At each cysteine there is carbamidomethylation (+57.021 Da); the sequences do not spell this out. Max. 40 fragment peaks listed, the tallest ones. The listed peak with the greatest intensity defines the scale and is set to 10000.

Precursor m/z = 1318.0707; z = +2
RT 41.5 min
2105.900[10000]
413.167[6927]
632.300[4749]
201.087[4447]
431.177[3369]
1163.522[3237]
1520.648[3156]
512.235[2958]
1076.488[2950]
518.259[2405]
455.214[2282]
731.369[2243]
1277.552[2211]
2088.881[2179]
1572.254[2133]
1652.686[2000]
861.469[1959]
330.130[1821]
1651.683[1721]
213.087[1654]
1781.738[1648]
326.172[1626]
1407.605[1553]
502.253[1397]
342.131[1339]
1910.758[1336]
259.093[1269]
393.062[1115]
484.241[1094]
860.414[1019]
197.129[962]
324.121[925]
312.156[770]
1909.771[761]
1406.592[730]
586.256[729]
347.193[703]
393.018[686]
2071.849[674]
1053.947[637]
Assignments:
* 347.193 = y3
* 518.259 = y5
* 632.300 = y6
* 731.369 = y7
* 860.414 = y8
* 1076.488 = y10
* 1163.522 = y11
* 1277.552 = y12
* 1406.592 = y13
* 1520.648 = y14
* 1651.683 = y15
* 1909.771 = y17
* 2105.900 = y19
* 201.087 = b2
* 330.130 = b3
* 431.177 = b4
* 2088.881 = y19-17
* 413.167 = b4-18
* 512.235 = b5-18
* 197.129 = int VP
* 259.093 = int EE
* 326.172 = int PVE
* 455.214 = int PVEE
* 586.256 = int PVEEM
* 1652.686 = y15 M+1
* 1910.758 = y17 M+1
Proposed sequence: AEETVPVEEMNENSSEEVNGNAEK
Confidence: 99%
Mods: none
Mass error: +1.1 ppm
Precursor neutral mass: 2634.127 Da
Order not fixed by the main ion series: A1-E2, P6-V7, S15-E16, G20-N21, A22-K24

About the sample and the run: Sample details: organism: Treponema phagedenis; material: cell pellet. Proteolysis: trypsin. The instrument used was Q Exactive.